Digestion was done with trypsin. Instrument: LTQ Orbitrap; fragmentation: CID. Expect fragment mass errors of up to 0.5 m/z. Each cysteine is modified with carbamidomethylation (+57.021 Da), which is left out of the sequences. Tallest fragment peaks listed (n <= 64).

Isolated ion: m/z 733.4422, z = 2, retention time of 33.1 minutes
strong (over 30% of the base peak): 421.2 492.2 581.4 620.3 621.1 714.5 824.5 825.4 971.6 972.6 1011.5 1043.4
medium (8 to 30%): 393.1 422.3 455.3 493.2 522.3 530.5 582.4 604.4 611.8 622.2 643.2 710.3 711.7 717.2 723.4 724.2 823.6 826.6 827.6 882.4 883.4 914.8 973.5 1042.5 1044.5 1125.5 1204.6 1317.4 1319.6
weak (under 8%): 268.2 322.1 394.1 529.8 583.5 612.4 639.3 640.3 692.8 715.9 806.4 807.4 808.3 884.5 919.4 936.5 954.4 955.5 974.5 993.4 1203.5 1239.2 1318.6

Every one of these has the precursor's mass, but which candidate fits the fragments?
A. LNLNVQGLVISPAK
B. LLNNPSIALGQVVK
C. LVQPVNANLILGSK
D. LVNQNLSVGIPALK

B, peptide LLNNPSIALGQVVK.

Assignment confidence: 0.99
Matched peaks: 530.5 is y(5), 643.2 is y(6) +L, 714.5 is y(7) +A, 914.8 is y(9) +SI, 1011.5 is y(10) +P, 1125.5 is y(11) +N, 620.3 is y(12)²⁺ +N, 455.3 is b(4), 639.3 is b(6) +PS, 823.6 is b(8) +IA, 936.5 is b(9) +L, 1319.6 is b(13), 806.4 is b(8)-NH3, 919.4 is b(9)-NH3, 1203.5 is b(12)-NH3